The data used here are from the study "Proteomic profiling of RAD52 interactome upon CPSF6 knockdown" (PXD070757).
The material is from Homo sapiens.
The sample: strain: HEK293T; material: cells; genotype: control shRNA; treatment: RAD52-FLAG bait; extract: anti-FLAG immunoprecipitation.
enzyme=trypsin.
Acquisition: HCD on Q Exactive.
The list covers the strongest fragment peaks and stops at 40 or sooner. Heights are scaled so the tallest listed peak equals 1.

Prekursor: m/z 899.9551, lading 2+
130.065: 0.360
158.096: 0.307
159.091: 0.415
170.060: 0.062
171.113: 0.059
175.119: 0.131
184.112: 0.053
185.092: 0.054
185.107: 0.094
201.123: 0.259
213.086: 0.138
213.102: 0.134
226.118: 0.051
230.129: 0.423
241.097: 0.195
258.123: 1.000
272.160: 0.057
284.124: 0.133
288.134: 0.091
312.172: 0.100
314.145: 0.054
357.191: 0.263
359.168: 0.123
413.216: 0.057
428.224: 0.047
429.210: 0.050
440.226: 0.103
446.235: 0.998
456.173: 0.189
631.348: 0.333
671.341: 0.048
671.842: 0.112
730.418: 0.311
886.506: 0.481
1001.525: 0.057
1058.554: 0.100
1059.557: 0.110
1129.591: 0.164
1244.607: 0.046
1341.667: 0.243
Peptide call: WAVTPDAGDGVVK(cam)PSSR
Conf.: good, 90%
Other candidates: nothing close
Modifications: carbamidomethylation on K13; Chemical formula: C78H123N23O26; Monoisotopic mass: 1797.9010 Da; Mass error: -3.0 ppm; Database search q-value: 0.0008; Organism: Homo sapiens
What each peak is:
130.065: 0.360 (n/a)
158.096: 0.307 (n/a)
159.091: 0.415 (imm. W)
170.060: 0.062 (n/a)
171.113: 0.059 (internal-AV)
175.119: 0.131 (y1)
184.112: 0.053 (n/a)
185.092: 0.054 (internal-PS)
185.107: 0.094 (n/a)
201.123: 0.259 (internal-VT)
213.086: 0.138 (internal-PD)
213.102: 0.134 (n/a)
226.118: 0.051 (n/a)
230.129: 0.423 (a2)
241.097: 0.195 (n/a)
258.123: 1.000 (b2)
272.160: 0.057 (internal-AVT)
284.124: 0.133 (internal-PDA)
288.134: 0.091 (n/a)
312.172: 0.100 (n/a)
314.145: 0.054 (n/a)
357.191: 0.263 (b3)
359.168: 0.123 (n/a)
413.216: 0.057 (n/a)
428.224: 0.047 (y4-H2O)
429.210: 0.050 (y4-NH3)
440.226: 0.103 (b4-H2O)
446.235: 0.998 (y4)
456.173: 0.189 (internal-PDAGD)
631.348: 0.333 (y5)
671.341: 0.048 (y13²⁺)
671.842: 0.112 (n/a)
730.418: 0.311 (y6)
886.506: 0.481 (y8)
1001.525: 0.057 (y9)
1058.554: 0.100 (y10)
1059.557: 0.110 (y10 iso1)
1129.591: 0.164 (y11)
1244.607: 0.046 (y12)
1341.667: 0.243 (y13)